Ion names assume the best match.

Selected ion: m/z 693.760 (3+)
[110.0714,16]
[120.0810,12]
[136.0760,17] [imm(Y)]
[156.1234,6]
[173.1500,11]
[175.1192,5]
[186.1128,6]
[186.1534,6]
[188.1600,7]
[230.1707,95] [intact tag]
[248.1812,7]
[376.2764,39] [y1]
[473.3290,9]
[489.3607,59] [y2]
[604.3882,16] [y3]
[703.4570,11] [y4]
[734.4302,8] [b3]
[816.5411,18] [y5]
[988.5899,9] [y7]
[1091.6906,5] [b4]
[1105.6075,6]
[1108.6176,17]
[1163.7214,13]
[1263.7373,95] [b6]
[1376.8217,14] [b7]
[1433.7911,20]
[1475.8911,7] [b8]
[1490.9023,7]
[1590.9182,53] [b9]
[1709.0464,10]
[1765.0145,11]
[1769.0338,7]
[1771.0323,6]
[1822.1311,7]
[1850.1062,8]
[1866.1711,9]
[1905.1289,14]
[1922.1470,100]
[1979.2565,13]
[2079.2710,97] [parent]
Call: [+229.1629]-IYK[+100.0160]K[+229.1629]GDIVDIK[+229.1629] [0.90]
Modified residues: a TMT 6/10/11-plex tag on the N-terminus, succinylation on K3, a TMT 6/10/11-plex tag on K4 and a TMT 6/10/11-plex tag on K11
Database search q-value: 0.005
From protein: Large ribosomal subunit protein eL21 (RPL21, P46778)
Location: 33-43
Organism: Homo sapiens
Measured neutral mass: 2078.258 Da

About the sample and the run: The sample was sourced from Homo sapiens. Experimental condition: strain: iPSC line with NKX2-1 GFP and SFTPC tdTomato reporters; material: iPSC-derived alveolar epithelial type 2 cells; genotype: doxycycline-inducible KRAS G12D in AAVS1; extract: whole proteome; tmt mix: doxycycline vs vehicle. Digestion: trypsin. The experiment used Q Exactive HF-X as its mass spectrometer. Multiply charged fragments may be listed at their singly charged m/z, since the data were charge-deconvoluted.